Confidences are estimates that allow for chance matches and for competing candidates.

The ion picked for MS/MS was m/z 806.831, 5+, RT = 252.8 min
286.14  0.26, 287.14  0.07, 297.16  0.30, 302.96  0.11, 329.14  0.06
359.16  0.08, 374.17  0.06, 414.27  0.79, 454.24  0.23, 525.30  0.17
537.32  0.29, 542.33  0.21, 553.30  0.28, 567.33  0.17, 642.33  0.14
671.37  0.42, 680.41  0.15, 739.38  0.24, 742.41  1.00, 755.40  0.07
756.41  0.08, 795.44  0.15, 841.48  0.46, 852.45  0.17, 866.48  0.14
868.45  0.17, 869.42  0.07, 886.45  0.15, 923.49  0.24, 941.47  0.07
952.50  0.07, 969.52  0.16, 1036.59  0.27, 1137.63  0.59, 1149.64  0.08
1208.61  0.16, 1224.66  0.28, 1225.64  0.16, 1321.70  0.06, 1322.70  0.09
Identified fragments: b3 286.14; internal QGT 287.14; internal PAQ 297.16; internal AEQ 329.14; internal TQE 359.16; internal GTQS 374.17; y4 414.27; b5 454.24; y5-NH3 525.30; y5 542.33; b6 553.30; internal PAVWL 567.33; y6 671.37; internal PAVWLL 680.41; b7 739.38; y7 742.41; y8 841.48; b8 852.45; y9-NH3 952.50; y11 1137.63; b12 1208.61; y12 1224.66; b13 1321.70; b13 isotope 1322.70
Potential peptides:
  GEVPAVWLLDAGIITQETLEALAQGTQSPAQVAEQPAVK with an M+1 precursor (prob. 0.85)
  another sequence or form (prob. 0.15)
Modifications: none
Chemical formula: C179H290N46O59
Monoisotopic mass: 4028.1106 Da
Share of listed intensity explained: 73%
Bonds covered: 14 of 38
Stretches of unproven order: G1-V3, P4-A5, L9-G12, I14-Q27, P29-Q31, P36-K39

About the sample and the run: The sample comes from Homo sapiens. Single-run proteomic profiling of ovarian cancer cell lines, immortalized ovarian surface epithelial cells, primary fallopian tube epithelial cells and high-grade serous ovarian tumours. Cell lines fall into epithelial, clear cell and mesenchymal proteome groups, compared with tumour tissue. Conditions of this sample: material: cell line; strain: OVCAR5. Protein cleavage by trypsin. Peptides were fragmented with HCD.